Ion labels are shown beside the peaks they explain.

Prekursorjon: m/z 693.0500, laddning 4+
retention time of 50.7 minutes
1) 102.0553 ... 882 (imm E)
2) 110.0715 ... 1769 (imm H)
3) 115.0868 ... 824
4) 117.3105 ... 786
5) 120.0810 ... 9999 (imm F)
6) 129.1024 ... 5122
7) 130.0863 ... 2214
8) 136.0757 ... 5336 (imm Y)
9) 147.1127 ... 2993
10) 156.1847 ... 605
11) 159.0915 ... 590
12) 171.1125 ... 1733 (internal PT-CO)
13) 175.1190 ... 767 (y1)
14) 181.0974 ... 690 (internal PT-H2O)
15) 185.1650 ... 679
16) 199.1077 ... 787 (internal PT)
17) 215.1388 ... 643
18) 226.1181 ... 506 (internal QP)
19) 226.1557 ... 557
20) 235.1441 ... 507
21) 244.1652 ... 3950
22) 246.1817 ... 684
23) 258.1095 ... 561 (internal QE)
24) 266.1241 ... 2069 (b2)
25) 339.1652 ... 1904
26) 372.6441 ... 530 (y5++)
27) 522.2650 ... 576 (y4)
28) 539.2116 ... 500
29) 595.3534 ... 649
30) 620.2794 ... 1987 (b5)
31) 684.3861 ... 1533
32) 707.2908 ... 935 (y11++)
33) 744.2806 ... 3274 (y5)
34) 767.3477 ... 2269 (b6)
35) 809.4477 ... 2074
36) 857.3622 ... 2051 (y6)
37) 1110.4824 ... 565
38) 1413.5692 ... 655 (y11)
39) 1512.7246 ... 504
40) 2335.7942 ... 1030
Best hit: HQPQEFPTYVEPTNDEIC[+119.0041]EAFR (0.40); alternatively other (0.60)
Precursor neutral mass: 2768.171 Da

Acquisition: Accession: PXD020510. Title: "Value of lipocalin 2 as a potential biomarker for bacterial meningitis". Origin (species): Homo sapiens. Digestion protease: trypsin. Data were collected on Q Exactive HF.